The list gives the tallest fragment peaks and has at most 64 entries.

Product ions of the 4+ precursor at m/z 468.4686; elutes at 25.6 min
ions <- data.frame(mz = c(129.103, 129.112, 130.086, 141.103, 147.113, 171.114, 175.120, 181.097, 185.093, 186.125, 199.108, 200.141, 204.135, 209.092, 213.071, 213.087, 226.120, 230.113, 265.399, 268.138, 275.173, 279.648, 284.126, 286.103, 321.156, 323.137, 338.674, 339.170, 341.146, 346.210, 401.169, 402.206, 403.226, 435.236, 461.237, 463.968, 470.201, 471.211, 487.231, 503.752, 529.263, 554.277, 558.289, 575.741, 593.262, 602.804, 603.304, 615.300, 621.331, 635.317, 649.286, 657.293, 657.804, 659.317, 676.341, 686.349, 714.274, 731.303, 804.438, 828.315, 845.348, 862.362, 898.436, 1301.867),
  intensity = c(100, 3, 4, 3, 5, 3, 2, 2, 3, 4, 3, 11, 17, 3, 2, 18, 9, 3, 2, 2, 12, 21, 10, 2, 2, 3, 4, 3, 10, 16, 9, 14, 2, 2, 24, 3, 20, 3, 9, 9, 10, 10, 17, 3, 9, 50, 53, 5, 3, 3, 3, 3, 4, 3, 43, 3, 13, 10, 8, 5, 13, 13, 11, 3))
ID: QRSDEDNKPDAGPDAAGK
Confidence: almost certain
Mods: none
Formula: C74H119N25O32
Calculated mass: 1869.8453 Da
Explained intensity: 52%
Cleavages seen: 11 of 17
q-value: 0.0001
Neutral mass: 1869.845 Da
Order taken from the database: Q1-D4, E5-D6, P9-D10, A11-G12
Peak assignments:
147.113  y1
204.135  y2
275.173  y3
346.210  y4
461.237  y5
558.289  y6
279.648  y6^2+
686.349  y8
898.436  y10
487.231  b4
731.303  b6
845.348  b7
593.262  b10^2+
657.293  b12^2+
129.103  y1-18
130.086  y1-17
186.125  y2-18
268.138  b2-17
470.201  b4-17
714.274  b6-17
828.315  b7-17
463.968  precursor-18^4+
226.120  internal AGP
284.126  internal PDA
341.146  internal PDAG
129.112  imm R

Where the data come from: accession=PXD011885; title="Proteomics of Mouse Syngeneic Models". Source organism: Mus musculus. enzyme=trypsin. Tandem mass spectra were obtained on Q Exactive by means of HCD fragmentation.